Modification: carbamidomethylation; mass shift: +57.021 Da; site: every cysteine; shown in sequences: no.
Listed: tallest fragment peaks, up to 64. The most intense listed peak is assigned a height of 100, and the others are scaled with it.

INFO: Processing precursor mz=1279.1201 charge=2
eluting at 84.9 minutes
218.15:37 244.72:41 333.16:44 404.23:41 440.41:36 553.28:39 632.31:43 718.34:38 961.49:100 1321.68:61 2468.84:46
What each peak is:
* 218.15 = y2
* 404.23 = y3
* 333.16 = b3
* 961.49 = b8
* 1321.68 = b11
Shortlist:
1) FGQIFRPDNFVFGQSGAGNNWAK (confidence 90%)
Molecular formula: C118H165N33O32 | Theoretical neutral mass: 2556.2298 Da | Precursor error: -1.6 ppm | Explained intensity: 54% | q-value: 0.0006 | Peptide ends: one end was not made by the enzyme | Residues the ladder does not order: F1-Q3, I4-D8, N9-V11, F12-N20, A22-K23

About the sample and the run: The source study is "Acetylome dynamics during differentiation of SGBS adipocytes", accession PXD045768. Sample: Homo sapiens. The sample: strain: SGBS; material: differentiating adipocytes (cells); treatment: adipogenic differentiation; extract: acetyl-lysine immunoaffinity enriched peptides. Digestion: trypsin. Mass spectrometer used: Q Exactive HF.